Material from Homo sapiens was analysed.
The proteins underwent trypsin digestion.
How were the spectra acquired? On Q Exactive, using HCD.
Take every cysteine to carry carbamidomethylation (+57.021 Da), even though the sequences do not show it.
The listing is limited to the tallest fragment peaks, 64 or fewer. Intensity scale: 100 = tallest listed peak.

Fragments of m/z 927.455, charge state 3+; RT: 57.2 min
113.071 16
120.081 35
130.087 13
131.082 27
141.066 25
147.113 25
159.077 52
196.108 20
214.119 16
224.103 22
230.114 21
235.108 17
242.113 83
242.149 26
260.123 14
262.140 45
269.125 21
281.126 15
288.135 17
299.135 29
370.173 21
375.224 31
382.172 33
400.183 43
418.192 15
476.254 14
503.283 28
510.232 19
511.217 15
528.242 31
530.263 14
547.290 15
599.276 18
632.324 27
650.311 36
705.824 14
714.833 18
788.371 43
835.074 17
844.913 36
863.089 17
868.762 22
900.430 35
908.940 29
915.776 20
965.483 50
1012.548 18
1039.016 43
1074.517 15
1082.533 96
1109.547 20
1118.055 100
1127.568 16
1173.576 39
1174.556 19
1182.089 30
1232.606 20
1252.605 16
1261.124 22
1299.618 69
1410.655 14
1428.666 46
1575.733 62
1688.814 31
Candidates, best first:
1) GTTGTQASFLQLFEGDDH(+15.99)KVEQLDK: 0.75
Neutral mass: 2779.343 Da
Peak identities:
imm F 120.081
y1-NH3 130.087
a2 131.082
b2-H2O 141.066
y1 147.113
b2 159.077
int TQ 230.114
int SF 235.108
b3-H2O 242.113
int LQ 242.149
b3 260.123
y2 262.140
b4-H2O 299.135
y3 375.224
b5-H2O 400.183
b5 418.192
int SFLQ 476.254
y4 503.283
b6-H2O 528.242
b7-H2O 599.276
y5 632.324
y11++ 650.311
y12-H2O++ 705.824
y12++ 714.833
y13++ 788.371
y14++ 844.913
y15-NH3++ 900.430
y15++ 908.940
y16++ 965.483
y8 1012.548
y17++ 1039.016
b11-H2O 1074.517
y18++ 1082.533
y9-H2O 1109.547
y19++ 1118.055
y9 1127.568
y20-NH3++ 1173.576
y20++ 1182.089
y21++ 1232.606
y22-NH3++ 1252.605
y22++ 1261.124
y11 1299.618
y12-H2O 1410.655
y12 1428.666
y13 1575.733
y14 1688.814